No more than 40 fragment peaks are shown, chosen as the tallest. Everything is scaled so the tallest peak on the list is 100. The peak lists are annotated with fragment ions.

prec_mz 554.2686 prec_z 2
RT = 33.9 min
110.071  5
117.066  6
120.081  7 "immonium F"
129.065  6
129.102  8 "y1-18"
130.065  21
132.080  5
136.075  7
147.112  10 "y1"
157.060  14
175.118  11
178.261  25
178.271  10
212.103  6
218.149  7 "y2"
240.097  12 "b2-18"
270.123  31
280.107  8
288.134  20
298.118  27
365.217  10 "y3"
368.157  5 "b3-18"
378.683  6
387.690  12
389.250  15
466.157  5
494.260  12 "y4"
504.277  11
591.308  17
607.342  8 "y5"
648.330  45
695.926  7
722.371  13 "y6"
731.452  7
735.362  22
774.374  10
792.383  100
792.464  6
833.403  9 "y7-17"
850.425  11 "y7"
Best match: EQQDLEFAK
Certainty: 99%
Modified residues: none; Formula: C48H74N12O18; Share of listed intensity explained: 19%; Bond coverage: 7 of 8; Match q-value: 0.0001; From protein: 26S proteasome non-ATPase regulatory subunit 3 (PSMD3, A0A096P5D9); Order not shown by the fragments: E1-Q2
Another precursor seems to contribute: EWGSGSDTLR, 2+, precursor 554.26. Ions: y1 175.12, y3 389.25, y4 504.28, y5 591.31, y6 648.33, y7 735.36, y8 792.38

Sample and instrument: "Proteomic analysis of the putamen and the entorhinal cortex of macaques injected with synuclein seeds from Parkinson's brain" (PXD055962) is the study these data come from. Experimental condition: organism: Papio (baboon). Digest: trypsin. The measurements used Orbitrap Fusion Lumos as the mass spectrometer and HCD for fragmentation.